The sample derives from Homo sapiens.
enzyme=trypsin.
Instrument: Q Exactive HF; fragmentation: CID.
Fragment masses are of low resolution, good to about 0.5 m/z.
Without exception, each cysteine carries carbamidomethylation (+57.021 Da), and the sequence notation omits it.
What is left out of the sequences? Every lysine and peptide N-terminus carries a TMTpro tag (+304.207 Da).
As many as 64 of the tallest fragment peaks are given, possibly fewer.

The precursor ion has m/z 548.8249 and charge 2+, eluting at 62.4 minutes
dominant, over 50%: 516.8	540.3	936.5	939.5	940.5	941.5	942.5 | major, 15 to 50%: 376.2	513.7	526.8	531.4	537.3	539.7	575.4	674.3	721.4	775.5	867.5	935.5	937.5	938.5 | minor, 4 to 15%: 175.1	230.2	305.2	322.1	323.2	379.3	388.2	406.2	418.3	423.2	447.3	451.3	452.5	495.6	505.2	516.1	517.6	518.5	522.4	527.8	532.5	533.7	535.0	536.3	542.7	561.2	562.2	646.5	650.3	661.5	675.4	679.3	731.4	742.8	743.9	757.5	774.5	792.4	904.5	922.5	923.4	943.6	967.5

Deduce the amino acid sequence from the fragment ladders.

The precursor appears at m/z 548.8249 with charge 2+; its neutral mass is 1095.635 Da.

With water plus a proton (19.018) as the starting point, the y ladder from the C-terminus reads:
y1 175.1: +156.1 = R
y2 322.1: +147.0 = F
y3 423.2: +101.1 = T
y4 522.4: +99.2 = V
y5 650.3: +127.9 = Q
y6 721.4: +71.1 = A
Step from the final y ion to the whole peptide (MH+): 375.2 = A with the terminal +304.21

The b series is read from the N-terminus and starts from a proton (1.007):
b1 376.2: +375.2 = A with the terminal +304.21
b2 447.3: +71.1 = A
b3 575.4: +128.1 = Q
b4 674.3: +98.9 = V
b5 775.5: +101.2 = T
b6 922.5: +147.0 = F
Gap from the last b ion to MH+ - H2O: 156.1 = R

The matched peptide reads AAQVTFR and has a calculated mass of 1095.636 Da.

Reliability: confident
Fragment assignments:
ion	m/z
y1	175.1
y2	322.1
y3	423.2
y4	522.4
y5	650.3
y6	721.4
b1	376.2
b2	447.3
b3	575.4
b4	674.3
b5	775.5
b6	922.5
y2-NH3	305.2
y3-NH3	406.2
y4-NH3	505.2
b5-H2O	757.5
b6-H2O	904.5
p-H2O^2+	540.3
b4 iso1	675.4
b6 iso1	923.4